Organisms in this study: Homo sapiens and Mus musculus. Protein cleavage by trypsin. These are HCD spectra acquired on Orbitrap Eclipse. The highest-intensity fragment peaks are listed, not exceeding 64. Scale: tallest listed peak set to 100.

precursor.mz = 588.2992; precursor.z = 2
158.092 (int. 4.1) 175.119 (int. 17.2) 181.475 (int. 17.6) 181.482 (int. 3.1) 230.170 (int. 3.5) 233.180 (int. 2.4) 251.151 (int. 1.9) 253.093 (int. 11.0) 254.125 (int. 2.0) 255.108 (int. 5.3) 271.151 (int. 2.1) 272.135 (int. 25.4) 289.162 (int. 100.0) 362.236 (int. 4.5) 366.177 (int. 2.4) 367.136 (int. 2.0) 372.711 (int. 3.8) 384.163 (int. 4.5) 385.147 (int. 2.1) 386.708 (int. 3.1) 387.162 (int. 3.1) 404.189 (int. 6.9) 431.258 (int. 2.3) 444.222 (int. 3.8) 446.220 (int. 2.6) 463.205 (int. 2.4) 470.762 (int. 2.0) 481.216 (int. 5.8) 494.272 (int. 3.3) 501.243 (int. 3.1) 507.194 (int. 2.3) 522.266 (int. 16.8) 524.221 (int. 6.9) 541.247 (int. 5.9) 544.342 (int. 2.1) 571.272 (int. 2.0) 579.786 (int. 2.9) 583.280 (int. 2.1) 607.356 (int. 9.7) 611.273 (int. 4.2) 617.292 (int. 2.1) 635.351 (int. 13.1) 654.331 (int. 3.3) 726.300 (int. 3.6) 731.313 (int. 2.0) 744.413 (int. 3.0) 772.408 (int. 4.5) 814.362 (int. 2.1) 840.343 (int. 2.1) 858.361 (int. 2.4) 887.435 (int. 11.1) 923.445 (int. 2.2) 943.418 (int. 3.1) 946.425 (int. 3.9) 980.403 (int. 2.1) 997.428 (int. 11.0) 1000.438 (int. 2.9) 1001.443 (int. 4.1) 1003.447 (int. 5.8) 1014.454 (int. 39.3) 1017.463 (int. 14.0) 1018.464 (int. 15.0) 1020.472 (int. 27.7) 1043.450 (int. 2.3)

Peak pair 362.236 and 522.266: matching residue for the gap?
The match is cysteine (C) with carbamidomethylation: gap 160.030, residue mass 160.031.

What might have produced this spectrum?
[+304.2071]-GC[+57.0215]IHDNR, firm, 99%

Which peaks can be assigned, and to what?
158.092 (y1-NH3) | 175.119 (y1) | 251.151 (internal-IH) | 253.093 (internal-HD) | 271.151 (y2-H2O) | 272.135 (y2-NH3) | 289.162 (y2) | 362.236 (b1) | 366.177 (internal-IHD) | 367.136 (internal-HDN) | 386.708 (b4^2) | 387.162 (y3-NH3) | 404.189 (y3) | 444.222 (b5^2) | 494.272 (a2) | 501.243 (b6^2) | 522.266 (b2) | 524.221 (y4-NH3) | 541.247 (y4) | 579.786 (p-NH3^2) | 607.356 (a3) | 635.351 (b3) | 654.331 (y5) | 744.413 (a4) | 772.408 (b4) | 814.362 (y6) | 887.435 (b5)

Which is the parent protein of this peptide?
Caskin-1 (CASKIN1, Q8WXD9, Homo sapiens), residues 322 to 328; it is shared, with other genes numbering 1.

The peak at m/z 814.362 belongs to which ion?
What appears at m/z 814.362 is y6, namely the last 6 residues (CIHDNR), charge 1+.